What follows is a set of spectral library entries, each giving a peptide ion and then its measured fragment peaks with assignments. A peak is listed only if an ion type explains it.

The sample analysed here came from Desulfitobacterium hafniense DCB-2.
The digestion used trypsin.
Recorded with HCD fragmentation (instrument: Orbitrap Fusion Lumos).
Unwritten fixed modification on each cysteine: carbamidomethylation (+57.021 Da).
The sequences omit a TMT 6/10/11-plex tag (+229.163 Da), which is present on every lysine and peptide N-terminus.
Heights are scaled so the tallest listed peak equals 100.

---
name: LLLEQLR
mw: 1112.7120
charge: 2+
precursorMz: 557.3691
msms:
  - [101.072, 5, "imm Q"]
  - [102.056, 6, "imm E"]
  - [158.094, 20, "y1-NH3"]
  - [175.120, 59, "y1"]
  - [230.172, 100, "whole tag"]
  - [271.179, 14, "y2-NH3"]
  - [315.262, 22, "a1"]
  - [343.258, 41, "b1"]
  - [371.196, 6, "internal LEQ"]
  - [377.242, 30, "y6-H2O^2+"]
  - [399.238, 6, "y3-NH3"]
  - [416.265, 25, "y3"]
  - [428.348, 5, "a2"]
  - [456.343, 53, "b2"]
  - [545.309, 6, "y4"]
  - [569.428, 50, "b3"]
  - [658.393, 16, "y5"]
  - [670.475, 8, "a4"]
  - [698.471, 61, "b4"]
  - [771.478, 37, "y6"]
  - [798.535, 10, "a5"]
  - [826.530, 37, "b5"]
Match probability: 99%

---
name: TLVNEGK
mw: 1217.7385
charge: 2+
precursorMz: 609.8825
msms:
  - [230.172, 100, "whole tag"]
  - [303.226, 22, "a1"]
  - [331.221, 58, "b1"]
  - [376.279, 14, "y1"]
  - [416.311, 18, "a2"]
  - [426.296, 7, "b2-H2O"]
  - [433.301, 42, "y2"]
  - [444.306, 59, "b2"]
  - [515.381, 11, "a3"]
  - [543.376, 34, "b3"]
  - [544.335, 5, "y3-H2O"]
  - [562.345, 20, "y3"]
  - [601.369, 5, "precursor-NH3^2+"]
  - [629.425, 5, "a4"]
  - [657.419, 22, "b4"]
  - [659.363, 7, "y4-NH3"]
  - [676.389, 48, "y4"]
  - [758.468, 10, "a5"]
  - [775.458, 28, "y5"]
  - [786.464, 17, "b5"]
  - [843.484, 7, "b6"]
  - [888.543, 23, "y6"]
Match probability: 99%

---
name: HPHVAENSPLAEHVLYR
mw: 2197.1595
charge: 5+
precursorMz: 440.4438
msms:
  - [110.072, 100, "imm H"]
  - [136.077, 80, "imm Y"]
  - [175.121, 8, "y1"]
  - [184.120, 4, "b1^2+"]
  - [230.172, 16, "whole tag"]
  - [301.177, 11, "b3^2+"]
  - [339.237, 6, "a1"]
  - [367.233, 24, "b1"]
  - [386.231, 4, "b5^2+"]
  - [450.752, 4, "b6^2+"]
  - [451.270, 4, "y3"]
  - [550.339, 6, "y4"]
  - [687.399, 5, "y5"]
Match probability: 99%